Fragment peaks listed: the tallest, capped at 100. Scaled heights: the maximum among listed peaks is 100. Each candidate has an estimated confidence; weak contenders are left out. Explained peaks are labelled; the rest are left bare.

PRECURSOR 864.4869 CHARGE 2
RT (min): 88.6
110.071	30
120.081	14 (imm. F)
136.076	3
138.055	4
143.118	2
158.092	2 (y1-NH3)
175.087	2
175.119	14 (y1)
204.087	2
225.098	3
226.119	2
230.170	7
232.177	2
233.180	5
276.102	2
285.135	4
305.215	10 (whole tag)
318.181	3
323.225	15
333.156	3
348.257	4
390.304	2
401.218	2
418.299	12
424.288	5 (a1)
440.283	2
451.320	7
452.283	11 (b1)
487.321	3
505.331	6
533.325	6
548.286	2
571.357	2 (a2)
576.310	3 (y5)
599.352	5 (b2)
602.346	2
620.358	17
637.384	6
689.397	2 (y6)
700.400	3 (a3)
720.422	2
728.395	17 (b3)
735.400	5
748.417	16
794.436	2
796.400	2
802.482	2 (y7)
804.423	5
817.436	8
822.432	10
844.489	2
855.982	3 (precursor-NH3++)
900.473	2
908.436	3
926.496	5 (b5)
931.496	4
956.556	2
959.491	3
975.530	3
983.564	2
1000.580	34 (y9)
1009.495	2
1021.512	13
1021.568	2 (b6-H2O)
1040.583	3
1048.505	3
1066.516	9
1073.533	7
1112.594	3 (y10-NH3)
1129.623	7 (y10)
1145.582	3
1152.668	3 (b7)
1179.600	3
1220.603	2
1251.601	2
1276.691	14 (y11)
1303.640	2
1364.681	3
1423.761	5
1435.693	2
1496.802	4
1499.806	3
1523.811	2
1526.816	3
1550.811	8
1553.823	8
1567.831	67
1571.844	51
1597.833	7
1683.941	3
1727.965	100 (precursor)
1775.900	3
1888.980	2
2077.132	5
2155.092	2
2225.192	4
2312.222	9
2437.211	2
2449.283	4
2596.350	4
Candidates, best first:
1) (+304.21)-FFEPTLLSNVTR - 0.99
Modified residues: a TMTpro tag on the N-terminus | Share of listed intensity explained: 35% | Backbone bonds with an ion: 7 of 11 | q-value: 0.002 | Source protein: Succinate-semialdehyde dehydrogenase, mitochondrial (Aldh5a1, P51650) | Protein positions: 407-418 | Taxon: Rattus norvegicus | Neutral mass: 1726.959 Da | Order not shown by the fragments: P4-T5, S8-T11

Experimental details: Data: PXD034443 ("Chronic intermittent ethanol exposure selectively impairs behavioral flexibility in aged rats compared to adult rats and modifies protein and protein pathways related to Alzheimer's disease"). The specimen is from Rattus norvegicus. For digestion, trypsin was used. Note that the instrument was Q Exactive HF.